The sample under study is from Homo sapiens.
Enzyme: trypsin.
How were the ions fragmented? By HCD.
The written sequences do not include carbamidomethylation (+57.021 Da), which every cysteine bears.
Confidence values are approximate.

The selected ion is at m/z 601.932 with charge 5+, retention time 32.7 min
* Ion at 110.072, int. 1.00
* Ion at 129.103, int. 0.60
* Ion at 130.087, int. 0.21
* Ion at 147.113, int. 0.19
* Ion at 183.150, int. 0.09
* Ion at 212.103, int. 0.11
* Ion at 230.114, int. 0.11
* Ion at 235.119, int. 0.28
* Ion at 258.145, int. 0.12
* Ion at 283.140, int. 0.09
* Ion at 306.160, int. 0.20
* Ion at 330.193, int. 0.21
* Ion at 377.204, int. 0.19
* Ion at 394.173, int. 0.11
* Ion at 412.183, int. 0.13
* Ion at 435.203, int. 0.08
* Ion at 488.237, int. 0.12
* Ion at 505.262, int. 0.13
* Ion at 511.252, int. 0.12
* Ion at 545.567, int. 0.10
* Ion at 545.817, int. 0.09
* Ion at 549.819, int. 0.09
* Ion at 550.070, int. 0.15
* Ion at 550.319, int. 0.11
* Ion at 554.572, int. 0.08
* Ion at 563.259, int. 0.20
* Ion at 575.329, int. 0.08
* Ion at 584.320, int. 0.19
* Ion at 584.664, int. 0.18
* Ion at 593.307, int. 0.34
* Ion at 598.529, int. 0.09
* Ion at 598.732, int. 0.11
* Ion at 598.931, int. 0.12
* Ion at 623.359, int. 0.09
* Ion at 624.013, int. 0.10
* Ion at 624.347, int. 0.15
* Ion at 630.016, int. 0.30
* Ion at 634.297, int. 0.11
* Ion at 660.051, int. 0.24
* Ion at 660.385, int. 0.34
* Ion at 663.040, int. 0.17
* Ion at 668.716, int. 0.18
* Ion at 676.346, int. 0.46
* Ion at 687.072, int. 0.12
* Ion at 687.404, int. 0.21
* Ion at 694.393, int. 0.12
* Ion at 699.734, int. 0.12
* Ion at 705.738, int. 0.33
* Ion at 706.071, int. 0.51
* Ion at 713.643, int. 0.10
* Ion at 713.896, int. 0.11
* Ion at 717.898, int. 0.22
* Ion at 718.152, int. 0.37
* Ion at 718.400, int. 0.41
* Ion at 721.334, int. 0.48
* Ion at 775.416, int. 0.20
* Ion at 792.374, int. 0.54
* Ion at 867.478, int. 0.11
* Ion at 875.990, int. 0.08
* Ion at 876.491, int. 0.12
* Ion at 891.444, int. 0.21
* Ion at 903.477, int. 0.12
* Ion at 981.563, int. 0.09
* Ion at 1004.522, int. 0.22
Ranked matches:
1) HPLQPRERLYRAQLEVKVASEQTEK | 0.90
Mods: none
Protein match: Pleckstrin homology domain-containing family O member 2 (PLEKHO2, Q8TD55)
What each peak is:
* 110.072 = immonium H
* 129.103 = y1-18
* 130.087 = y1-17
* 147.113 = y1
* 235.119 = b2
* 258.145 = y2-18
* 330.193 = b3-18
* 377.204 = y3
* 488.237 = y4-17
* 505.262 = y4
* 598.529 = prec-17^5
* 598.732 = prec-17^5+i
* 598.931 = prec-17^5+2i
* 630.016 = b15^3
* 663.040 = b16^3
* 705.738 = b17^3
* 706.071 = b17^3+i
* 721.334 = y6
* 792.374 = y7
* 891.444 = y8
Further peaks fit a co-eluting peptide: QATQVLQEMR (2+), giving y2 306.160, y3 435.203, y4 563.259, y5 676.346, y6 775.416, y7 903.477, y8 1004.522